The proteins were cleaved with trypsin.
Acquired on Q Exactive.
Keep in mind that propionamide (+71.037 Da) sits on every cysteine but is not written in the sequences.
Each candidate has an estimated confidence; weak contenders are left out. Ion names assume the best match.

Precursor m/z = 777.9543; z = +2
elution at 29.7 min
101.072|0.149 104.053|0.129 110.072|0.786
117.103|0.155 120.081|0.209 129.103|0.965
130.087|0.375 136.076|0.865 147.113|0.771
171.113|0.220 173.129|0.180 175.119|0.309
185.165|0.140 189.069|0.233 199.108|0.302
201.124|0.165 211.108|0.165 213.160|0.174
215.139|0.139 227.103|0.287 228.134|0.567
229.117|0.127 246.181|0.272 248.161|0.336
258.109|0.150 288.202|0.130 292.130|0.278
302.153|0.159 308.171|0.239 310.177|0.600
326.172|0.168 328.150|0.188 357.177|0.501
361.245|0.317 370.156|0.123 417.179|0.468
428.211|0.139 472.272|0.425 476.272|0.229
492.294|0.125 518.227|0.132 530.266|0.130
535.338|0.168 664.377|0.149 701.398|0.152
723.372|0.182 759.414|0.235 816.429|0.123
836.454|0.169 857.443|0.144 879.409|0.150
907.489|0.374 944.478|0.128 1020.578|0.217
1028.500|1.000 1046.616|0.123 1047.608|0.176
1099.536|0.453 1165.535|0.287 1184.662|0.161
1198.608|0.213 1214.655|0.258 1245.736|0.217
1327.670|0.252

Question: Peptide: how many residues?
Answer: Number of residues: 14.

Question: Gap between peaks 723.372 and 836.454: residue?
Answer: Taking the difference yields 113.082, in agreement with leucine or isoleucine (L/I), residue mass 113.084.

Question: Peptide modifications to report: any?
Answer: No modifications to list.

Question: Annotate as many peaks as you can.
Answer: y1 (147.113) | y2 (310.177) | y6 (723.372) | y7 (836.454) | y8 (907.489) | y9 (1020.578) | y11 (1214.655) | y12++ (664.377) | b5 (535.338) | b12 (1245.736) | y1-H2O (129.103) | y1-NH3 (130.087) | int(IGH) (308.171) | int(NLE) (357.177) | imm. H (110.072) | imm. Y (136.076)

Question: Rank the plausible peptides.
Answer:
1. KVIGHLALGNLEYK	secure, 99%

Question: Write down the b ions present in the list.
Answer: b5 and b12.

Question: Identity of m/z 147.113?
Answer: The identity of the m/z 147.113 peak is y1: the last residue (K), charge 1+.

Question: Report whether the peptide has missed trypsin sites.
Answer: Number missed: 1, directly after K1.